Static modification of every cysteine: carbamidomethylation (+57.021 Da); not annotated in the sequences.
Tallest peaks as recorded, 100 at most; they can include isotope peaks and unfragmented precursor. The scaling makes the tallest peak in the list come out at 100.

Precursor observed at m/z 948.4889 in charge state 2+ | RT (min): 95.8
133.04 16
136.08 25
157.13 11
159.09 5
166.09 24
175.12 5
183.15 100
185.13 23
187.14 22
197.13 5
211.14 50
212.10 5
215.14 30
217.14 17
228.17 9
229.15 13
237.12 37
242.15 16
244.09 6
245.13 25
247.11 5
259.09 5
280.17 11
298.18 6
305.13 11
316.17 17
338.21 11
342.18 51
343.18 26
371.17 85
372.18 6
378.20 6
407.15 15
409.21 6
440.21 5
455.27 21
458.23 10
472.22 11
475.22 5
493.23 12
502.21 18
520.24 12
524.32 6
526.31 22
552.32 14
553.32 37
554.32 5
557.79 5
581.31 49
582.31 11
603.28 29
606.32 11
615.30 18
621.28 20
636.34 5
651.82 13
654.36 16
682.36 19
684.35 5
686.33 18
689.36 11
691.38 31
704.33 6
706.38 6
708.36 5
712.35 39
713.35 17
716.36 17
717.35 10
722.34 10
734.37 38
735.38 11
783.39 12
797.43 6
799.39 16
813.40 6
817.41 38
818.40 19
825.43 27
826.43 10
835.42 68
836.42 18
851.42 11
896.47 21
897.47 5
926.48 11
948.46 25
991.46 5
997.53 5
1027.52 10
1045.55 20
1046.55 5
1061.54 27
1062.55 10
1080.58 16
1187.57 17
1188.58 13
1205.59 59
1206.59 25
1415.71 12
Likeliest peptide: TLYDQLTPLCPIMLAF - almost certain
Mods: only the fixed ones
Share of listed intensity explained: 55%
Bond coverage: 10 of 15
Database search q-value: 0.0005
Source protein: Glutamate--cysteine ligase (PSYICH_LOCUS5878, A0A9P0CSK8)
Position in protein: 260-275
Neutral mass: 1894.963 Da
Residues the ladder does not order: T1-L2, P8-L9, P11-L14
Fragment annotation: 371.17: internal-PLC, 835.42: b7, 1205.59: b10, 342.18: internal-PIM, 581.31: internal-PLCPI, 712.35: internal-PLCPIM, 817.41: b7-H2O, 734.37: b6, 237.12: y2, 691.38: y6, 215.14: b2, 603.28: b5-H2O, 1061.54: y9, 136.08: imm. Y, 1206.59: b10 isotope, 166.09: y1, 526.31: internal-PIMLA, 187.14: a2, 455.27: internal-PIML, 1045.55: b9, 621.28: b5, 836.42: b7 isotope, 502.21: internal-CPIM, 316.17: internal-MLA, 716.36: b6-H2O, 713.35: internal-PLCPIM isotope, 133.04: imm. C(cam), 407.15: internal-YDQ, 493.23: b4, 520.24: internal-LYDQ, 735.38: b6 isotope, 472.22: internal-TPLC, 851.42: y7, 582.31: internal-PLCPI isotope, 458.23: internal-DQLT, 717.35: b6-NH3, 1062.55: y9 isotope, 372.18: internal-PLC isotope, 378.20: b3, 706.38: a6, 475.22: b4-H2O, 1046.55: b9 isotope, 197.13: b2-H2O

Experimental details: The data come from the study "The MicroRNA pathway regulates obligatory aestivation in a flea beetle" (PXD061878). Taxonomy: Psylliodes chrysocephalus. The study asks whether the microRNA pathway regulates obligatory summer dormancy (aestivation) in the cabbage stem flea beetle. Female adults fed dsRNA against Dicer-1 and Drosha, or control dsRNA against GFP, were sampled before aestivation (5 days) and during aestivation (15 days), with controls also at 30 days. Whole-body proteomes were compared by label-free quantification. Sample details: material: whole body, adult females (pool of 4). Protein cleavage by trypsin. MS/MS on Q Exactive, fragmentation by HCD.